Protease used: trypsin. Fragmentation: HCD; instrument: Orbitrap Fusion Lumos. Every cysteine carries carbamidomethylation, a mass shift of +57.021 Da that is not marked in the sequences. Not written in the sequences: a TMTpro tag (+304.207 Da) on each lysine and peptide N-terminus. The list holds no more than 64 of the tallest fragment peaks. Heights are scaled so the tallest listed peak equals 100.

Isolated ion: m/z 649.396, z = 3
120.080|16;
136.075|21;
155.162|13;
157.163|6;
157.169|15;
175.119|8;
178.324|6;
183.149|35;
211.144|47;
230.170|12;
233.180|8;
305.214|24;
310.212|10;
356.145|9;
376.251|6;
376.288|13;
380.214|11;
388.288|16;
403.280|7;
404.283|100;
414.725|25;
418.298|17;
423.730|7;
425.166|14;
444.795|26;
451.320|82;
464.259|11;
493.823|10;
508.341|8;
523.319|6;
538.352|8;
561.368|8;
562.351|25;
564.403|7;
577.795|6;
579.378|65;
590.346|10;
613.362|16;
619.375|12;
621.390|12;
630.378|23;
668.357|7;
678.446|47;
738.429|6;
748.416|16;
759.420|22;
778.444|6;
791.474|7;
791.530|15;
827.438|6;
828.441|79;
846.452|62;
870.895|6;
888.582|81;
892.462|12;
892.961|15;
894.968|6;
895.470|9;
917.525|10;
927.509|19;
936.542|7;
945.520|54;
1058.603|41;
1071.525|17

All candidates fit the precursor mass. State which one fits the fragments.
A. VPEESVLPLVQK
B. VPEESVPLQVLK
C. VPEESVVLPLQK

VPEESVLPLVQK, candidate A.

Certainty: 99%
Peak annotations:
- 183.149: internal-LP-CO
- 211.144: internal-LP
- 305.214: cleaved tag
- 310.212: internal-VLP
- 356.145: internal-PEE
- 376.288: a1
- 404.283: b1
- 444.795: y5++
- 451.320: y1
- 561.368: y2-H2O
- 562.351: y2-NH3
- 579.378: y2
- 630.378: b3
- 678.446: y3
- 759.420: b4
- 791.530: y4
- 828.441: b5-H2O
- 846.452: b5
- 888.582: y5
- 917.525: a6
- 927.509: b6-H2O
- 945.520: b6
- 1058.603: b7